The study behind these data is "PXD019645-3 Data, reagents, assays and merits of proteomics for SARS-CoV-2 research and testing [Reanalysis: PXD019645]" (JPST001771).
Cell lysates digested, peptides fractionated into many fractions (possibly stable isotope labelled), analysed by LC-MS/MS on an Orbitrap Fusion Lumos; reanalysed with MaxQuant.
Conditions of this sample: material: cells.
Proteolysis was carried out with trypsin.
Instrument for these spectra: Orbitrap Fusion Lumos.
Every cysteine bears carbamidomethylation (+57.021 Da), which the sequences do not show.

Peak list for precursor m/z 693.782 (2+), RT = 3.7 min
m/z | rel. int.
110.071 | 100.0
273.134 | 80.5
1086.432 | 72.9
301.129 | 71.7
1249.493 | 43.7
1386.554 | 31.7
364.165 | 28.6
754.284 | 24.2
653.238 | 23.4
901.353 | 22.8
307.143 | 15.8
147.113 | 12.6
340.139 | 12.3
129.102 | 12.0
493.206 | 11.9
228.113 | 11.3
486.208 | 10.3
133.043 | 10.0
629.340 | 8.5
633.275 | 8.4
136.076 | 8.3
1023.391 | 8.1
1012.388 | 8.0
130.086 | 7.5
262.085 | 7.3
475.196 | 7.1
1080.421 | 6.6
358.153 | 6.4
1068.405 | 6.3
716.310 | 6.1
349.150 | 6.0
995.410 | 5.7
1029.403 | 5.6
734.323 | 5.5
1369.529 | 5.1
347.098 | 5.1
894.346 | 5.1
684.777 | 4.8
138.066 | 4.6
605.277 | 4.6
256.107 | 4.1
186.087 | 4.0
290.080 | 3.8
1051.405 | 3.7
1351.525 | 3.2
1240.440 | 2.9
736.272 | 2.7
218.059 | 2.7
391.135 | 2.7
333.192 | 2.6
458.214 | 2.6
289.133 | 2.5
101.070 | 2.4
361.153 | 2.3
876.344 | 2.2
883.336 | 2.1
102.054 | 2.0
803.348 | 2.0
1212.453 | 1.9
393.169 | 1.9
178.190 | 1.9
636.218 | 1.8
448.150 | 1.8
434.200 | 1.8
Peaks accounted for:
147.113,y_1
307.143,y_2
364.165,y_3
493.206,y_4
653.238,y_5
754.284,y_6
901.353,y_7
1029.403,y_8
1086.432,y_9
1249.493,y_10
301.129,b_2
358.153,b_3
486.208,b_4
633.275,b_5
734.323,b_6
894.346,b_7
1023.391,b_8
1080.421,b_9
1240.440,b_10
129.102,y_1-H2O
130.086,y_1-NH3
289.133,y_2-H2O
475.196,y_4-H2O
736.272,y_6-H2O
883.336,y_7-H2O
1012.388,y_8-NH3
340.139,b_3-H2O
716.310,b_6-H2O
876.344,b_7-H2O
273.134,a_2
458.214,a_4
605.277,a_5
1212.453,a_10
684.777,precursor-H2O²⁺
1386.554,precursor
186.087,GQ internal
218.059,GC internal
262.085,TC internal
290.080,CE internal
347.098,CEG internal
349.150,YGQ internal
434.200,GQFT internal
448.150,TCEG internal
101.070,immonium Q
102.054,immonium E
110.071,immonium H
133.043,immonium C(cam)
136.076,immonium Y
Best candidate: HYGQFTCEGCK (confidence 99%)
Formula: C58H83N17O19S2
Backbone bonds with an ion: 10 of 10
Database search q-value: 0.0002
Precursor neutral mass: 1385.549 Da
Residues the ladder does not order: none